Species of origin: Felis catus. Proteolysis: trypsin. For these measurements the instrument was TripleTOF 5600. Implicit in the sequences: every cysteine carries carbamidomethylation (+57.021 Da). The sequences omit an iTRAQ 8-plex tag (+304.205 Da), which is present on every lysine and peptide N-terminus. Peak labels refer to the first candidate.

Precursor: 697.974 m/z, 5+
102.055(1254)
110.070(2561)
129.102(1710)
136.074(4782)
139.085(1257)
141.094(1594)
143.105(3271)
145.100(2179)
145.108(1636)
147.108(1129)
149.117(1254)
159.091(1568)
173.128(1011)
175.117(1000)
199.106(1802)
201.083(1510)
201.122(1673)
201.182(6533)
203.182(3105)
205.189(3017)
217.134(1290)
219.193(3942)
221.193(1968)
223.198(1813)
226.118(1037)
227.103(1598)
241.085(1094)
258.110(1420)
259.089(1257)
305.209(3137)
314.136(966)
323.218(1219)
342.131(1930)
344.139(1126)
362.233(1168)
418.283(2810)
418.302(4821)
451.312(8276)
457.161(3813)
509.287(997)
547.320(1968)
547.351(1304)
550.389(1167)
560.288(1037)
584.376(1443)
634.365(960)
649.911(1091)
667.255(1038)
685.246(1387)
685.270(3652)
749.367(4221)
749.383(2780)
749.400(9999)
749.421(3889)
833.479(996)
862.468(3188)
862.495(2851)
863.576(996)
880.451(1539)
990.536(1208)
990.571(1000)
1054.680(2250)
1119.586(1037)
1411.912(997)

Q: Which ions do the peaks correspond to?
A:
  451.31 y1
  1054.68 y4
  584.38 y5++
  649.91 y6++
  1411.91 y7
  418.30 b1
  634.37 b3
  749.40 b4
  862.50 b5
  990.54 b6
  1119.59 b7
  342.13 PED internal
  457.16 PEDD internal
  685.27 PEDDLD internal
  102.06 Imm-E

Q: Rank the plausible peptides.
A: IESDIQEAAEPEDDLDIMLGNKK 0.99

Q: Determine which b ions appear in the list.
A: b1, b3, b4, b5, b6 and b7.

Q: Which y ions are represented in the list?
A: y1, y4, y5, y6 and y7.

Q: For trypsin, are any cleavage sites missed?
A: Yes, 1; the enzyme did not cut after K22.